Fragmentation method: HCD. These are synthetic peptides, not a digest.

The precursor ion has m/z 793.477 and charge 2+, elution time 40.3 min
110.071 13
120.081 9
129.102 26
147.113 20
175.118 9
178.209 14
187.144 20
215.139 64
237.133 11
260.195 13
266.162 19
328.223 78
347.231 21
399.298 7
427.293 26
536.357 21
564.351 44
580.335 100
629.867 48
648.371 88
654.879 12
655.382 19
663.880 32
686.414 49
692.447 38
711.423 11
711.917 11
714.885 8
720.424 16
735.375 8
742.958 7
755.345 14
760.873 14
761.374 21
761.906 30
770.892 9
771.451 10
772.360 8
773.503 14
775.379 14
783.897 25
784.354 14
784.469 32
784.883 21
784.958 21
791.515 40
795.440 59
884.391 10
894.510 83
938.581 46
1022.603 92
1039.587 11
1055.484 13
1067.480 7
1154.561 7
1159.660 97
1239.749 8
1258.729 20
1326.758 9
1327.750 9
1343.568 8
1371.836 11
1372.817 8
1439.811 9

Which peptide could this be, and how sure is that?
1) TLLVHKVFPGFSIK	near certain, 99%

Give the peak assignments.
- 147.113: y1
- 260.195: y2
- 347.231: y3
- 648.371: y6
- 795.440: y7
- 894.510: y8
- 1022.603: y9
- 1159.660: y10
- 580.335: y10^2
- 1258.729: y11
- 629.867: y11^2
- 686.414: y12^2
- 742.958: y13^2
- 215.139: b2
- 328.223: b3
- 427.293: b4
- 564.351: b5
- 692.447: b6
- 791.515: b7
- 938.581: b8
- 1326.758: b12
- 663.880: b12^2
- 720.424: b13^2
- 129.102: y1-18
- 773.503: b7-18
- 654.879: b12-18^2
- 711.423: b13-18^2
- 711.917: b13-17^2
- 187.144: a2
- 399.298: a4
- 536.357: a5
- 784.469: p-18^2
- 784.958: p-17^2
- 237.133: VH internal
- 266.162: HK internal
- 110.071: Imm-H
- 120.081: Imm-F
- 655.382: b12-18^2+i
- 1327.750: b12+i